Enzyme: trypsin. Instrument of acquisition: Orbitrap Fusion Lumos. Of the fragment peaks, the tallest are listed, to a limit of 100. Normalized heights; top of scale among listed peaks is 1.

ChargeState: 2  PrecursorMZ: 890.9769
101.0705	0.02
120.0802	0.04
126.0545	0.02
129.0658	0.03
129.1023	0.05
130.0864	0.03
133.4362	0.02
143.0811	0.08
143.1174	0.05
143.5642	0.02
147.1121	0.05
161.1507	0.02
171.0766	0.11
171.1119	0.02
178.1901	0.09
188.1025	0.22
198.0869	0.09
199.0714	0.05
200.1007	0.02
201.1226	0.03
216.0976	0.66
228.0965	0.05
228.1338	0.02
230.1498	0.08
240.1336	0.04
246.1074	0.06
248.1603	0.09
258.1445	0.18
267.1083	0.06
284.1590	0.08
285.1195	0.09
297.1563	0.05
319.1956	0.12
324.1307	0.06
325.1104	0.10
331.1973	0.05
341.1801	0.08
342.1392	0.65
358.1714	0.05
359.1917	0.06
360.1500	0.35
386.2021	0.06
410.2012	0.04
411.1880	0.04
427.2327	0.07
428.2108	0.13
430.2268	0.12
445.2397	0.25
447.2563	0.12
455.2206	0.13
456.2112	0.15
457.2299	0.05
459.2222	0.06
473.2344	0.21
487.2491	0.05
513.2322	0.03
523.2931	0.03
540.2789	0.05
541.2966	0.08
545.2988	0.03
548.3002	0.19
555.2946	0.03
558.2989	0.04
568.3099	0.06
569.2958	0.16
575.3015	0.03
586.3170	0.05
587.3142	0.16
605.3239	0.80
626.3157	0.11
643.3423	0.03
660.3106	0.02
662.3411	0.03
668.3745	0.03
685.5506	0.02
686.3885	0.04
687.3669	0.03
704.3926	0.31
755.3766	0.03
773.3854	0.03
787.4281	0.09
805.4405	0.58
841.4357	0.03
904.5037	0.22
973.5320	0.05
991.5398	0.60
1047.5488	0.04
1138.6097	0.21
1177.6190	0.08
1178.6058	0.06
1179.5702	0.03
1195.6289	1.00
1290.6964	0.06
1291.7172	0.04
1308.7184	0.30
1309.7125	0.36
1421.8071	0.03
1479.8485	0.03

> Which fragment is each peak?
147.1121,y1 +K
248.1603,y2 +T
319.1956,y3 +A
447.2563,y4 +Q
548.3002,y5 +T
605.3239,y6 +G
704.3926,y7 +V
805.4405,y8 +T
904.5037,y9 +V
991.5398,y10 +S
1138.6097,y11 +F
1195.6289,y12 +G
1308.7184,y13 +L
1421.8071,y14 +I
216.0976,b2 +NT
360.1500,b4 +SG
473.2344,b5 +I
586.3170,b6 +L
643.3423,b7 +G
129.1023,y1-H2O
130.0864,y1-NH3
230.1498,y2-H2O
430.2268,y4-NH3
587.3142,y6-H2O
686.3885,y7-H2O
687.3669,y7-NH3
787.4281,y8-H2O
973.5320,y10-H2O
1177.6190,y12-H2O
1178.6058,y12-NH3
1290.6964,y13-H2O
198.0869,b2-H2O
199.0714,b2-NH3
285.1195,b3-H2O
342.1392,b4-H2O
455.2206,b5-H2O
456.2112,b5-NH3
568.3099,b6-H2O
569.2958,b6-NH3
626.3157,b7-NH3
773.3854,b8-NH3
188.1025,a2
445.2397,a5
143.1174,int(GI-CO)
171.1119,int(GI)
200.1007,int(QA)
201.1226,int(VT)
228.0965,int(TSG-H2O)
240.1336,int(SGI-H2O)
246.1074,int(TSG)
258.1445,int(SGI)
358.1714,int(GTQA)
359.1917,int(TSGI)
386.2021,int(VGTQ)
101.0705,immonium Q
120.0802,immonium F
1309.7125,y13 isotope

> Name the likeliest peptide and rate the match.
{"NTSGILGFSVTVGTQATK": "99%"}

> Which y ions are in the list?
y1, y2, y3, y4, y5, y6, y7, y8, y9, y10, y11, y12, y13 and y14.

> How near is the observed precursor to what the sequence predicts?
The error is +1.4 ppm, given a calculated m/z of 890.9756.

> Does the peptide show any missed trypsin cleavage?
Zero.